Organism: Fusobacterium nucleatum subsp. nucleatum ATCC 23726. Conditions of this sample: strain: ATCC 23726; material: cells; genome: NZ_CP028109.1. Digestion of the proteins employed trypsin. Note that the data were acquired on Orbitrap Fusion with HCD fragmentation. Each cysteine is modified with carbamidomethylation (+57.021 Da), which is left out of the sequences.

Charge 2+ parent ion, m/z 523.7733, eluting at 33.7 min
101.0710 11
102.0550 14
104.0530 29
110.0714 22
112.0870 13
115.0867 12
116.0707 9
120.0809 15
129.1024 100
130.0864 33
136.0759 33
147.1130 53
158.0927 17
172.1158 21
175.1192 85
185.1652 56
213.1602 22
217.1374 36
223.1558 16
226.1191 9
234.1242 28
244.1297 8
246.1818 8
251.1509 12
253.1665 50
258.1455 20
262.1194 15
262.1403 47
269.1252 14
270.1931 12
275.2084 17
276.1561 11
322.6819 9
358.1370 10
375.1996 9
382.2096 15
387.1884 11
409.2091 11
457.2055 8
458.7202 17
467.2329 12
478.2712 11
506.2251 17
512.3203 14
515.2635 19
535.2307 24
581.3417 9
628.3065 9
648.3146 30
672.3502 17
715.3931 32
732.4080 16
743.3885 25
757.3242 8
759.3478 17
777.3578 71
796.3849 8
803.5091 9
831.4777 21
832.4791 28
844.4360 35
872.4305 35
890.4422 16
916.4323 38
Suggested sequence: IRELCAER
Chance of being right: 0.99
Monoisotopic mass: 1045.5339 Da | Precursor mass error: -1.7 ppm | Matched intensity: 41% | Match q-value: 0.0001 | Protein: Putative CoA-substrate-specific enzyme activase (HMPREF0397_0893, D5RCF8) | Location: 362-369 | Protein's organism: Fusobacterium nucleatum | Neutral mass: 1045.532 Da | Order not shown by the fragments: none
What each peak is: [(175.12, "y_1"), (375.20, "y_3"), (535.23, "y_4"), (648.31, "y_5"), (777.36, "y_6"), (467.23, "y_7^2+"), (270.19, "b_2"), (512.32, "b_4"), (672.35, "b_5"), (743.39, "b_6"), (872.43, "b_7"), (158.09, "y_1-NH3"), (759.35, "y_6-H2O"), (916.43, "y_7-NH3"), (458.72, "y_7-NH3^2+"), (253.17, "b_2-NH3"), (382.21, "b_3-NH3"), (715.39, "a_6"), (844.44, "a_7"), (515.26, "precursor-NH3^2+"), (102.06, "imm E"), (112.09, "imm R-NH3")]